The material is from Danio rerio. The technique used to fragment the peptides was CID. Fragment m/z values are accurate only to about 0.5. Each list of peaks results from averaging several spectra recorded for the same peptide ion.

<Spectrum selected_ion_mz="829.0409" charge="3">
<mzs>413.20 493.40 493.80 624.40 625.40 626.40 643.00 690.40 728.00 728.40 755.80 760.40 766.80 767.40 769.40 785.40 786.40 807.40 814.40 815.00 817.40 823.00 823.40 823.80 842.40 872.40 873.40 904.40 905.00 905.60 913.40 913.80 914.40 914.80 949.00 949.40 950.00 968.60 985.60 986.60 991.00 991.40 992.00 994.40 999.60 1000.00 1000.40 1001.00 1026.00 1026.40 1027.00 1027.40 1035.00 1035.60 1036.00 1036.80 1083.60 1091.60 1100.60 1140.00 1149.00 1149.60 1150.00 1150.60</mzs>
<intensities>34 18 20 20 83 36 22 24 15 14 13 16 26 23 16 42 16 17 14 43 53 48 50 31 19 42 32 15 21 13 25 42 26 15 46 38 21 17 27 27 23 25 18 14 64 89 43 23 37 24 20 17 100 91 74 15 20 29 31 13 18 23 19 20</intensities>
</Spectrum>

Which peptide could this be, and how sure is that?
STDIATAC(+57.02)EHSVLDLSC(+57.02)PDHTR
How sure: 99%

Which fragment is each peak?
1035.00 [y18++]; 625.40 [y5+]; 999.60 [y17++]; 823.40 [prec-H2O+++]; 949.00 [y16++]; 872.40 [y7+]; 785.40 [y6+]; 913.80 [y15++]; 626.40 [y5+ 13C]; 413.20 [y3+]; 1100.60 [y9+]; 1091.60 [y19++]; 985.60 [y8+]; 767.40 [y6-H2O+]; 1149.00 [y20++]; 493.40 [y8++]; 807.40 [b15++]; 786.40 [y6+ 13C]